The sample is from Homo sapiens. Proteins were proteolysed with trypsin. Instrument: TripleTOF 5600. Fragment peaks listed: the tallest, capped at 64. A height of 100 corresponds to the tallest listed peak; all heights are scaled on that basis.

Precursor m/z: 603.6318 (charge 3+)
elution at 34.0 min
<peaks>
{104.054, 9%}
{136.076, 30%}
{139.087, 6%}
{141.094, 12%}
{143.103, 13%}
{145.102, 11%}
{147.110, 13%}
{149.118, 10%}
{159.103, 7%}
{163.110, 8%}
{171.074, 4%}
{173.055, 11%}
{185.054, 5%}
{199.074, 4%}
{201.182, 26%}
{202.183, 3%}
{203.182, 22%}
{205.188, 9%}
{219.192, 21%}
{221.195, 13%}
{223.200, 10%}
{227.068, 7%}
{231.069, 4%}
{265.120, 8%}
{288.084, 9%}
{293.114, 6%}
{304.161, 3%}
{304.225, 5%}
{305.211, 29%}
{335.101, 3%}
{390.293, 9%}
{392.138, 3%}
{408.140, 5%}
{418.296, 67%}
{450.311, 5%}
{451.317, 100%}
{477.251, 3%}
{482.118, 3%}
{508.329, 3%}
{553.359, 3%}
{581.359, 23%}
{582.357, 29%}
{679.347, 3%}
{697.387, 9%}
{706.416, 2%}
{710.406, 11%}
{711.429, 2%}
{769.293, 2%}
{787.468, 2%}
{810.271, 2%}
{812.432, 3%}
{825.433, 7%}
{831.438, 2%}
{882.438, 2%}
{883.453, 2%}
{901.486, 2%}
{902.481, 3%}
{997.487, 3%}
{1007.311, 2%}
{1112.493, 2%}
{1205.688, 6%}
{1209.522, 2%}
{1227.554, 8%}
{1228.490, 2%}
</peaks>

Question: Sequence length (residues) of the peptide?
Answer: Residues: 10.

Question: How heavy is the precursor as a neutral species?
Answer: With 1.00728 as the proton mass, (m/z − 1.00728) × 3 = 1807.874 Da.

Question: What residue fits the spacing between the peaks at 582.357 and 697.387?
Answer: That is a gap of 115.030, so it matches aspartate (D) (residue mass 115.027).

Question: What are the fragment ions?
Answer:
451.317,y1 +K[+304.2054]
582.357,y2 +M
697.387,y3 +D
418.296,b1 +[+304.2054]-I
581.359,b2 +Y
710.406,b3 +E
825.433,b4 +D
882.438,b5 +G
997.487,b6 +D
1112.493,b7 +D
1227.554,b8 +D
1209.522,b8-H2O
553.359,a2
173.055,int DG
265.120,int YE-CO
288.084,int DGD
293.114,int YE
408.140,int YED
104.054,imm(M)
136.076,imm(Y)
305.211,whole tag

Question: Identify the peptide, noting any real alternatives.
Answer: [+304.2054]-IYEDGDDDMK[+304.2054]
Est. probability: 99%
Runners-up: none